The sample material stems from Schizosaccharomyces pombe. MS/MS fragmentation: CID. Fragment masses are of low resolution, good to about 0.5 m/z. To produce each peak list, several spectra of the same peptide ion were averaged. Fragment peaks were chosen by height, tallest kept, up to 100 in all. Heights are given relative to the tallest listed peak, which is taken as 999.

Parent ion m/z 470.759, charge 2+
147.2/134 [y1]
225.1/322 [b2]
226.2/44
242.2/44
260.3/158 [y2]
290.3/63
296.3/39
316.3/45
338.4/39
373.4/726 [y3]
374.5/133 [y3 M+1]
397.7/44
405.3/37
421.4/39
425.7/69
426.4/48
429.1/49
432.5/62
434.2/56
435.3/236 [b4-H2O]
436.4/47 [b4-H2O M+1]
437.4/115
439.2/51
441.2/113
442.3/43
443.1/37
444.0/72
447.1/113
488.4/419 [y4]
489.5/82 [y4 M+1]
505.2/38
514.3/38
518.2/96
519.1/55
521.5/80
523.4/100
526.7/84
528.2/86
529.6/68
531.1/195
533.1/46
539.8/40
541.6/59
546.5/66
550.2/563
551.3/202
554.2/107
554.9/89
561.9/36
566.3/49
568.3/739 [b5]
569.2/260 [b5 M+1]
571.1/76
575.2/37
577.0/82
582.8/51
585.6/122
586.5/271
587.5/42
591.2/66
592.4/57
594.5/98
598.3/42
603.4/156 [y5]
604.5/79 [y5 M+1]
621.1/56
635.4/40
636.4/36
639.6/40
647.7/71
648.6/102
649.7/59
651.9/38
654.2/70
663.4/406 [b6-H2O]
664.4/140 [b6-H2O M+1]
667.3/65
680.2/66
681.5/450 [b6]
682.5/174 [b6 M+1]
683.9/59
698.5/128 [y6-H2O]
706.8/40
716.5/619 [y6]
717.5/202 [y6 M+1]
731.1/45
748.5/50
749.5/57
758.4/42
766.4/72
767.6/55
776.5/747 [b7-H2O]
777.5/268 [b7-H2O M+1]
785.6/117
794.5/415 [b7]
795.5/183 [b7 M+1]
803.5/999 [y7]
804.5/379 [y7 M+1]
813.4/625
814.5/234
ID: HSLDDLLK
Match confidence: secure
Chemical formula: C41H69N11O14
Share of listed intensity explained: 58%
Backbone bonds with an ion: 7 of 7
Species: Schizosaccharomyces pombe